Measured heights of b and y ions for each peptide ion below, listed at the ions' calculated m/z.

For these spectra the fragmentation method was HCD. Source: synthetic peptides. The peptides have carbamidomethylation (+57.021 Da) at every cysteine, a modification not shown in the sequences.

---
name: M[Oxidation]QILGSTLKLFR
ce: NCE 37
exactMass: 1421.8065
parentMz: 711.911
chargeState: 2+
mzs: [175.119,276.101,322.187,389.185,432.769,435.271,461.279,502.269,517.821,559.291,563.366,574.364,676.450,777.498,864.530,921.552,1034.636,1147.720,1275.778]
intensities: [20,82,10,67,1,12,4,1,6,1,10,3,9,11,18,100,99,43,5]
assignment: ["y1","b2","y2","b3","y7++","y3","y8++","b4","y9++","b5","y4","y10++","y5","y6","y7","y8","y9","y10","y11"]

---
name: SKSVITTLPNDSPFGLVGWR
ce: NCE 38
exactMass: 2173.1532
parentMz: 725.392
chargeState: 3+
mzs: [175.119,216.134,303.166,361.198,402.235,418.220,466.261,515.319,517.288,616.366,630.372,687.394,717.414,830.498,834.462,931.515,1018.547,1133.574,1247.617,1344.670]
intensities: [20,14,2,3,7,29,15,10,26,5,13,68,9,10,52,100,29,13,8,11]
assignment: ["y1","b2","b3","y2","b4","y3","y8++","b5","y4","b6","y5","y6","b7","b8","y7","y8","y9","y10","y11","y12"]

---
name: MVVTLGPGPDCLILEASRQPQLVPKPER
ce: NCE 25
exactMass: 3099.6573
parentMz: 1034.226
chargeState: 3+
mzs: [175.119,231.116,330.185,431.232,544.316,601.338,817.952,874.494,931.036,967.492,1063.626,1067.594,1173.634,1202.144,1250.671,1279.181,1335.723,1386.247,1435.781]
intensities: [6,22,9,16,3,7,2,3,3,3,3,12,9,12,86,100,21,13,6]
assignment: ["y1","b2","b3","b4","b5","b6","y14++","y15++","y16++","b10","y9","y18++","y20++","y21++","y22++","y23++","y24++","y25++","y26++"]

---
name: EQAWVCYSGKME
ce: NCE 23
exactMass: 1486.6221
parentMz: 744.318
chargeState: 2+
mzs: [148.060,258.108,279.101,329.146,407.196,437.675,464.217,515.225,551.249,580.249,605.271,614.293,615.768,670.792,714.313,774.324,874.343,937.387,973.412,1024.419,1081.441,1159.491,1209.536,1230.528,1340.576]
intensities: [9,34,24,29,7,2,19,14,36,7,1,15,5,5,29,4,100,5,76,3,2,35,3,46,1]
assignment: ["y1","b2","y2","b3","y3","y7++","y4","b4","y5","y9++","b10++","b5","y10++","b11++","y6","b6","y7","b7","y8","b8","b9","y9","b10","y10","b11"]

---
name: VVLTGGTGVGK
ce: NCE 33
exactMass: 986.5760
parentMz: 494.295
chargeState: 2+
mzs: [147.113,199.144,204.134,303.203,312.228,338.685,360.224,413.276,461.272,518.293,575.315,676.362,789.446,888.515]
intensities: [5,70,18,7,5,1,16,2,8,10,57,82,100,10]
assignment: ["y1","b2","y2","y3","b3","y8++","y4","b4","y5","y6","y7","y8","y9","y10"]

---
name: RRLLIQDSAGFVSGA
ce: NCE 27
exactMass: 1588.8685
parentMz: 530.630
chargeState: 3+
mzs: [147.076,234.108,333.177,448.277,491.793,527.312,555.823,629.357,678.891,722.407,750.918]
intensities: [26,26,2,12,1,3,28,100,80,49,15]
assignment: ["y2","y3","y4","b7++","b8++","b9++","b10++","b11++","b12++","b13++","b14++"]

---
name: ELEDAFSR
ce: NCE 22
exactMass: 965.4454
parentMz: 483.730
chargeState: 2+
mzs: [175.119,243.134,262.151,362.667,372.177,409.219,419.209,480.257,595.283,724.326]
intensities: [24,53,79,24,11,89,16,69,78,100]
assignment: ["y1","b2","y2","y6++","b3","y3","y7++","y4","y5","y6"]

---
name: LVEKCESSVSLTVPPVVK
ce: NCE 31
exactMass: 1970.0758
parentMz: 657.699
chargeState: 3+
mzs: [147.113,173.128,213.160,246.181,270.181,342.202,345.250,423.705,442.302,467.221,470.297,516.755,539.355,560.271,630.328,638.424,667.337,739.471,759.371,846.403,852.555,879.969,933.435,939.587,1032.503,1119.535,1232.619]
intensities: [4,12,13,3,3,2,1,1,6,2,1,2,100,5,2,17,3,30,3,3,7,1,10,12,6,4,1]
assignment: ["y1","y3++","b2","y2","y5++","b3","y3","b7++","y4","b8++","b4","b9++","y5","b10++","b5","y6","b12++","y7","b6","b7","y8","y16++","b8","y9","b9","b10","b11"]